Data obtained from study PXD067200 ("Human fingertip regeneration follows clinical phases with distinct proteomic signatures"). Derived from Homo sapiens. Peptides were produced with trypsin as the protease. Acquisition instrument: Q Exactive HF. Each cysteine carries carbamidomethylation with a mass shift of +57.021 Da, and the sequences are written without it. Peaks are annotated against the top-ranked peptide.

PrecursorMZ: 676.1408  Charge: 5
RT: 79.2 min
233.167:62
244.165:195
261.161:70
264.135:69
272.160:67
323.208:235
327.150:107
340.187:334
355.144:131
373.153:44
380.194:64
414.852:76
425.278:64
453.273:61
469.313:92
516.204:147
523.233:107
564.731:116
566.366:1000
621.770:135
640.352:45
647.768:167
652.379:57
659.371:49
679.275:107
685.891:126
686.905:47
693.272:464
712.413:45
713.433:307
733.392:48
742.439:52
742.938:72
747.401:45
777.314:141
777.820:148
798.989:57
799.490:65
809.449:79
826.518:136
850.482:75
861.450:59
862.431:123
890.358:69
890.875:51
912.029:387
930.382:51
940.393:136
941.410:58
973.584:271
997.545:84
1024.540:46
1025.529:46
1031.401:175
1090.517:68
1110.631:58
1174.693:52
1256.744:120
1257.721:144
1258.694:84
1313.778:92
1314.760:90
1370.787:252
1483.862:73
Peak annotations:
m/z 244.165: y2
m/z 469.313: y4
m/z 566.366: y5
m/z 713.433: y6
m/z 826.518: y7
m/z 973.584: y8
m/z 1256.744: y11
m/z 1313.778: y12
m/z 1370.787: y13
m/z 685.891: y13++
m/z 1483.862: y14
m/z 742.439: y14++
m/z 798.989: y15++
m/z 912.029: y17++
m/z 777.820: b13++
m/z 890.875: b15++
m/z 516.204: b4-NH3
m/z 233.167: internal FL-CO
m/z 261.161: internal FL
m/z 323.208: internal PPK
m/z 340.187: internal PEL
m/z 355.144: internal CPP
m/z 453.273: internal PELL
m/z 523.233: internal PPCPA
m/z 742.938: y14++ isotope
m/z 799.490: y15++ isotope
First choice: SCDK[+42.0470]THTCPPCPAPELLGGPSVFLFPPKPK (35%)